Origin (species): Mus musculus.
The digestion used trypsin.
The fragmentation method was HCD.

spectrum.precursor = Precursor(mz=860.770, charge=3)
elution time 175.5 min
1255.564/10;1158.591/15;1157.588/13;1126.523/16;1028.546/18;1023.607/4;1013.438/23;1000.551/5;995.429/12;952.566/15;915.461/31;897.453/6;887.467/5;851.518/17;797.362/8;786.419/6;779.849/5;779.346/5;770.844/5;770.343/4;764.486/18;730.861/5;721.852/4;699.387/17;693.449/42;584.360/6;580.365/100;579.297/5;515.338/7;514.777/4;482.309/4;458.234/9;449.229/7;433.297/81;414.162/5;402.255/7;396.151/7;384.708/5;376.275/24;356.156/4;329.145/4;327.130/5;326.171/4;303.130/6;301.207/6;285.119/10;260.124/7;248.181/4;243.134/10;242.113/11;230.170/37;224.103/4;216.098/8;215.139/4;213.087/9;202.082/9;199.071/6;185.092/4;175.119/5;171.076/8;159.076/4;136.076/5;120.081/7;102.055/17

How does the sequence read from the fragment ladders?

Precursor m/z 860.770 at 3+ works out to 2579.288 Da neutral mass.

The y series is read from the C-terminus and starts from water plus a proton (19.018):
y1 376.275: +357.257 = K(+229.16)
y2 433.297: +57.022 = G
y3 580.365: +147.068 = F
y4 693.449: +113.084 = L/I
y5 764.486: +71.037 = A
y6 851.518: +87.032 = S
y7 952.566: +101.048 = T
y8 1023.607: +71.041 = A
Difference between MH+ and the last y ion: 1556.69 = a gap (residues unknown)

Take a proton (1.007) as the start and read the b series from the N-terminus:
b1 301.207: +300.200 = A with the terminal +229.16
b2 402.255: +101.048 = T
b3 515.338: +113.083 = L/I
b? 797.362: +282.024 = a gap (residues unknown)
b? 1013.438: +216.076 = a gap that may be D + T, or E + S (this step gives no order)
b? 1126.523: +113.085 = L/I
b? 1255.564: +129.041 = E

b 1255.564 plus y 1023.607 differs from the neutral mass plus two protons by 302.13 = a gap (residues unknown)

Result: [TMT6plex]-ATL{282.024}{216.076}LE{302.13}ATSALFGK[TMT6plex], incomplete where a mass is shown. Mass does not tell L from I, so L stands for either.

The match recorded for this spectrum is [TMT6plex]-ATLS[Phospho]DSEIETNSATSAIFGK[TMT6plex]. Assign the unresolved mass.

S[Phospho]D accounts for the 282.024 gap (calc. 282.025).
SE accounts for the 216.076 gap (calc. 216.075).
TNS accounts for the 302.13 gap (calc. 302.123).
The peptide's calculated mass is 2579.277 Da.

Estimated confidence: confident
Fragment assignments:
102.055 Imm-E
120.081 Imm-F
159.076 SA internal
202.082 NS internal
215.139 TL internal
216.098 TN internal
230.170 cleaved tag
242.113 SAT-H2O internal
243.134 EI internal
260.124 SAT internal
285.119 TNS-H2O internal
301.207 b1
303.130 TNS internal
376.275 y1
402.255 b2
433.297 y2
515.338 b3
580.365 y3
584.360 b4-H3PO4
693.449 y4
699.387 b5-H3PO4
764.486 y5
779.346 b5-H2O
786.419 b6-H3PO4
797.362 b5
851.518 y6
915.461 b7-H3PO4
952.566 y7
995.429 b7-H2O
1013.438 b7
1023.607 y8
1028.546 b8-H3PO4
1126.523 b8
1157.588 b9-H3PO4
1158.591 b9-H3PO4 isotope
1255.564 b9